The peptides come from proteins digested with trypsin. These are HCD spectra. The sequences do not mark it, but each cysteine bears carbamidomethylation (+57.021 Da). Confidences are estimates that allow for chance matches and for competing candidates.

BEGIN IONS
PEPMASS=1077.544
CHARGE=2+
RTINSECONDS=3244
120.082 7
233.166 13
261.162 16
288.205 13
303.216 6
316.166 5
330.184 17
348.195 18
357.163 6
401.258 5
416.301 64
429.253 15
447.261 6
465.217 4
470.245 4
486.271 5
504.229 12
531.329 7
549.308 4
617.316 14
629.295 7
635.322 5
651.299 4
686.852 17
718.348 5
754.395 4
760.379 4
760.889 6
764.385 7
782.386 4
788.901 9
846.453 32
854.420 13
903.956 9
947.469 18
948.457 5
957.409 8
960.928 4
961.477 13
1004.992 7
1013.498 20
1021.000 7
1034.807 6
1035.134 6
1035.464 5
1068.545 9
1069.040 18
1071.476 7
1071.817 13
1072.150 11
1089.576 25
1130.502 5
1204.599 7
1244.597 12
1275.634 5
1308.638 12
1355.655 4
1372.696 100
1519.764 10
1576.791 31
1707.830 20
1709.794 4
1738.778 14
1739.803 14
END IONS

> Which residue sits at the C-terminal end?
Residue: lysine (K).

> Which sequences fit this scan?
1. IFSVMGFPADKDWEDIRK (0.99)

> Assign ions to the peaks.
y11 at 1372.696; y3 at 416.301; y6 at 846.453; y13 at 1576.791; y8 at 1089.576; y14 at 1707.830; b3 at 348.195; precursor-NH3(2+) at 1069.040; y16(2+) at 947.469; b3-H2O at 330.184; y11(2+) at 686.852; b2 at 261.162; b4-H2O at 429.253; b15 at 1738.778; b6-H2O at 617.316; a2 at 233.166; y14(2+) at 854.420; y7 at 961.477; b12 at 1308.638; y12 at 1519.764; y13(2+) at 788.901; precursor-H2O(2+) at 1068.545; y15(2+) at 903.956; y17(2+) at 1021.000; y9 at 1204.599; imm(F) at 120.082; y4 at 531.329; b7-H2O at 764.385; y2 at 303.216; b4 at 447.261; b6 at 635.322; internal-FPA at 316.166; y10 at 1275.634; y12(2+) at 760.379; b7 at 782.386; internal-FSVM at 465.217; y11-NH3 at 1355.655

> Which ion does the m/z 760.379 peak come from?
The m/z 760.379 peak is y12(2+), meaning the last 12 residues (FPADKDWEDIRK), charge 2+.

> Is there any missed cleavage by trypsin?
Yes, 2: after K11 and R17.

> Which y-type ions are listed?
y2, y3, y4, y6, y7, y8, y9, y10, y11, y12, y13, y14, y15, y16 and y17.

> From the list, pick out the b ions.
b2, b3, b4, b6, b7, b12 and b15.